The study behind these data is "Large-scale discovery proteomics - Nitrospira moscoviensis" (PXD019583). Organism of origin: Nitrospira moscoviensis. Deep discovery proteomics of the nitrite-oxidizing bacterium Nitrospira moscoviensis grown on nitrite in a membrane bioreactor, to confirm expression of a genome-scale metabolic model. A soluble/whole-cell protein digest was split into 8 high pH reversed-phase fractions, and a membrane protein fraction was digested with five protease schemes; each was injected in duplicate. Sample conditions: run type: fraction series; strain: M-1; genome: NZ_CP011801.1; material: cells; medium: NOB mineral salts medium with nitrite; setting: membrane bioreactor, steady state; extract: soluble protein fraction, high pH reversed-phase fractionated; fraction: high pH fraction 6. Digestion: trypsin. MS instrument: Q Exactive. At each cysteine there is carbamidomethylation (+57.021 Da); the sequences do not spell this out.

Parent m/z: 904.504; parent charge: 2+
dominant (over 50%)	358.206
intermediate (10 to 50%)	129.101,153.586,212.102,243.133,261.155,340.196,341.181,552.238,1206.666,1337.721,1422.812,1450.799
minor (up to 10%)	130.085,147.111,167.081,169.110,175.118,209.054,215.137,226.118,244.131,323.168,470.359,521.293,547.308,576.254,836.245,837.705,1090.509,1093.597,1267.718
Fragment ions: 129.101 = y1-H2O | 130.085 = y1-NH3 | 147.111 = y1 | 212.102 = int(PN) | 215.137 = a2 | 226.118 = int(QP) | 243.133 = b2 | 244.131 = y2-NH3 | 261.155 = y2 | 340.196 = y3-H2O | 341.181 = y3-NH3 | 358.206 = y3 | 547.308 = b10(2+) | 1093.597 = b10 | 1206.666 = b11 | 1267.718 = y11 | 1337.721 = b12 | 1422.812 = a13 | 1450.799 = b13
Rank 1: ELVAQPIRDAIMIPNK (prob. 99%)
Mods: none
Calculated mass: 1807.0026 Da
Matched intensity: 79%
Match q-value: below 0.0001
Protein: Polyribonucleotide nucleotidyltransferase (pnp, A0A0K2GJQ2)
Position in protein: 246-261
Organism: Nitrospira moscoviensis
Neutral mass: 1806.993 Da